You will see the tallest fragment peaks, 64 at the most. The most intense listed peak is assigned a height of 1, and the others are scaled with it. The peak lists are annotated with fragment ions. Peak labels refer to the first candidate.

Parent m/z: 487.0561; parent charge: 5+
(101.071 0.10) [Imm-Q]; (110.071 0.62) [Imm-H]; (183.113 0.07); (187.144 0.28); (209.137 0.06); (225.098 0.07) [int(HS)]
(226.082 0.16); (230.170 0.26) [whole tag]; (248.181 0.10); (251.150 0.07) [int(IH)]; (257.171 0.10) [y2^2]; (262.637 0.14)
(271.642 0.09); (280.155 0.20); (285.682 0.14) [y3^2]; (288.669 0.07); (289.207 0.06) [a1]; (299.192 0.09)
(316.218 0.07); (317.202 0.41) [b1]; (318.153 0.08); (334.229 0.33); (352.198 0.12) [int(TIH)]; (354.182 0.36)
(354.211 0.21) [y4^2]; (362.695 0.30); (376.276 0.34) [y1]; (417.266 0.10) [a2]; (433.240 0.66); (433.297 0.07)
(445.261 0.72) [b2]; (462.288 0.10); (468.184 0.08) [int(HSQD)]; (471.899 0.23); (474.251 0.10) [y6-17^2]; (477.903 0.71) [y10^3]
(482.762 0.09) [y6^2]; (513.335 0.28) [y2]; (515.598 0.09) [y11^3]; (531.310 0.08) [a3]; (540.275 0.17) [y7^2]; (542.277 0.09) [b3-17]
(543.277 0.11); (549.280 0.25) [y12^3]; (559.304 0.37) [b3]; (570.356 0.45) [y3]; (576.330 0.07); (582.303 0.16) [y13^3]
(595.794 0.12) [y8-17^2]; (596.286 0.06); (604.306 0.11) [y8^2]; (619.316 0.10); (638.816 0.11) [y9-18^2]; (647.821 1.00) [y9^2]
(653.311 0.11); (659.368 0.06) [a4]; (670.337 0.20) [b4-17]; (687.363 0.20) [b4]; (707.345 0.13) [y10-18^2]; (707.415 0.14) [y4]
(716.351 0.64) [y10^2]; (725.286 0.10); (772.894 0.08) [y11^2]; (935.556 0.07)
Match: [+229.1629]-SQNQVTIHSQDQEHGHK[+229.1629]
Match probability: 0.99
Mods: a TMT 6/10/11-plex tag on the N-terminus and a TMT 6/10/11-plex tag on K17; Elemental formula: C96[13C]8H165N31[15N]2O34; Precursor error: +1.5 ppm; Share of listed intensity explained: 69%; Cleavages seen: 15 of 16; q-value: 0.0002; Protein match: Semenogelin-2 (SEMG2, Q02383); Organism: Homo sapiens; Order taken from the database: Q12-E13

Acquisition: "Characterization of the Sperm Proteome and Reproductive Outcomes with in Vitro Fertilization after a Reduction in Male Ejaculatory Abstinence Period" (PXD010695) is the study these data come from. Sample: Homo sapiens. The sample: material: sperm from semen; clinical group: normal. Enzyme: trypsin. Instrument: Orbitrap Fusion (fragmentation by HCD).